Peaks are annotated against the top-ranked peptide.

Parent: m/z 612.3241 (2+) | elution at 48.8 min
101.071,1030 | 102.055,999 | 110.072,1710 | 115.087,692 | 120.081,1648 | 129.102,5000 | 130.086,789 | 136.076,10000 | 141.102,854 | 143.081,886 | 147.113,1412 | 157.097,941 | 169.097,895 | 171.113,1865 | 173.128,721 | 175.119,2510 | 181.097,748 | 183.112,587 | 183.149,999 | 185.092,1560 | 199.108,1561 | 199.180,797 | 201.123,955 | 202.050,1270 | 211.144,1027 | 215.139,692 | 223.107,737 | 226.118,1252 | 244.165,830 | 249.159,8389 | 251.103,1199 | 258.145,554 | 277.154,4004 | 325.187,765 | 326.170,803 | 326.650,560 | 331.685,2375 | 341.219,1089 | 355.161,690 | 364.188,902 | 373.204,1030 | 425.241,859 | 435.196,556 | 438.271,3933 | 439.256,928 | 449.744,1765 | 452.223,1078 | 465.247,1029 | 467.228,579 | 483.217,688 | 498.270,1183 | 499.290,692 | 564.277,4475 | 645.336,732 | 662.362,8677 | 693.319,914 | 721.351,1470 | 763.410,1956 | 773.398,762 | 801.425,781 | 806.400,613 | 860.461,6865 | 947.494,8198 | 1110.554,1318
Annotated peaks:
imm. Y: 136.08
internal SP-CO: 157.10
internal PT-CO: 171.11
y1: 175.12
internal PT-H2O: 181.10
internal PI-CO: 183.15
internal SP: 185.09
internal PT: 199.11
internal PI: 211.14
internal YS-CO: 223.11
a2: 249.16
internal YS: 251.10
b2: 277.15
internal PIN: 325.19
y5^2: 331.69
b3: 364.19
y6-H2O^2: 373.20
y3-NH3: 435.20
y3: 452.22
y8-H2O^2: 465.25
y5-NH3: 645.34
y5: 662.36
y6: 763.41
y7: 860.46
y8: 947.49
y9: 1110.55
Rank 1: IYSPTPINYR
Probability: 0.99
Modified residues: none; Calculated monoisotopic mass: 1222.6346 Da; Share of listed intensity explained: 61%; Bonds covered: 7 of 9; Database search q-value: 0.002; From protein: CG9135 protein (Dmel\CG9135, Q9VMI5); Taxon: Drosophila melanogaster; Specificity: one end was not made by the enzyme; Residues the ladder does not order: P6-I7, N8-Y9

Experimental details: In terms of species, the sample is from Drosophila melanogaster. The protein sample was treated with trypsin for digestion. The fragmentation method was HCD, and the measurements were made on Q Exactive.